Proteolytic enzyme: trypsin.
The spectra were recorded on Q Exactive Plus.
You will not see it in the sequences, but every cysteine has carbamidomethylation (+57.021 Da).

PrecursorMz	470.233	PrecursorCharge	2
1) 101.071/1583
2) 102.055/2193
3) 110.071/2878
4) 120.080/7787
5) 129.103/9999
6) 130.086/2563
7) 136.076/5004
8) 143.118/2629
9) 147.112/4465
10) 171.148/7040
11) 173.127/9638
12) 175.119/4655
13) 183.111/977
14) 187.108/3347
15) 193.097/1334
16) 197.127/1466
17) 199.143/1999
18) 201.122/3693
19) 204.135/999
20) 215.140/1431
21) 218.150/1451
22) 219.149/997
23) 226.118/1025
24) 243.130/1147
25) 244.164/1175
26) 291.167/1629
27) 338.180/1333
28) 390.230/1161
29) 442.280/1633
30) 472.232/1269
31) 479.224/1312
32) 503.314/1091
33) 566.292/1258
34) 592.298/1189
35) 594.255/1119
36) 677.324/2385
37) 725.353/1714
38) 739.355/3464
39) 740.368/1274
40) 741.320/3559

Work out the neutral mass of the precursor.
It comes to 938.451 Da, via (m/z − 1.00728) × 2.

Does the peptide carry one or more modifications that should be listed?
Yes. To report: oxidation on M6.

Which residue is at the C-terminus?
That is lysine (K).

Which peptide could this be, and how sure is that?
{"VVFDAM[Oxidation]NK": "99%"}

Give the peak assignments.
129.103,y1-18
120.080,immonium F
171.148,a2
147.112,y1
741.320,y6
130.086,y1-17
677.324,y6-64
199.143,b2
479.224,y4
594.255,y5

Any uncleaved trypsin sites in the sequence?
No site was missed.